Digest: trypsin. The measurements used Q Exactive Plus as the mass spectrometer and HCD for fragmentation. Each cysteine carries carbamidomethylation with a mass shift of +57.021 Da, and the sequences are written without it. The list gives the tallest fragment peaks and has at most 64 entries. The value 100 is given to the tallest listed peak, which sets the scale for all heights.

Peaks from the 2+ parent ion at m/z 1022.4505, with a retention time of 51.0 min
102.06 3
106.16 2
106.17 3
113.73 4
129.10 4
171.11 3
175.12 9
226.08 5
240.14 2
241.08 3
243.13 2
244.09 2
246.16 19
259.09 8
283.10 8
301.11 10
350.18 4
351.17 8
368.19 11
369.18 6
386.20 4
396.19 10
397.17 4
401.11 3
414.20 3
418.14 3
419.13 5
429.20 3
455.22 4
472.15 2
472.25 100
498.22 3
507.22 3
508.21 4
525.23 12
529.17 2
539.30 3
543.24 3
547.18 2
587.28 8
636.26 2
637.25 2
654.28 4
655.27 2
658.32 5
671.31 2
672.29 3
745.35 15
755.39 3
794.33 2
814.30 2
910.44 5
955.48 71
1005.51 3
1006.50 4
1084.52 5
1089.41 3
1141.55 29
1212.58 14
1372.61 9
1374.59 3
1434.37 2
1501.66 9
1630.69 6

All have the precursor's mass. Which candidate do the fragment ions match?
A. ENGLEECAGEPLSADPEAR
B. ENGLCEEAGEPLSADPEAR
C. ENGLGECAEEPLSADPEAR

A: ENGLEECAGEPLSADPEAR.

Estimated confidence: 99%
Marked peaks: y1 +R at 175.12, y2 +A at 246.16, y4 +PE at 472.25, y5 +D at 587.28, y6 +A at 658.32, y7 +S at 745.35, y9 +PL at 955.48, y10 +E at 1084.52, y11 +G at 1141.55, y12 +A at 1212.58, y13 +C at 1372.61, y14 +E at 1501.66, y15 +E at 1630.69, b2 +EN at 244.09, b3 +G at 301.11, b4 +L at 414.20, b5 +E at 543.24, b6 +E at 672.29, b10 at 1089.41, y4-NH3 at 455.22, b2-H2O at 226.08, b3-H2O at 283.10, b4-H2O at 396.19, b4-NH3 at 397.17, b5-H2O at 525.23, b6-H2O at 654.28, b7-H2O at 814.30, a1 at 102.06, a4 at 386.20, GL internal at 171.11, EE-H2O internal at 241.08, LE internal at 243.13, EE internal at 259.09, ECAG internal at 418.14, GLEE internal at 429.20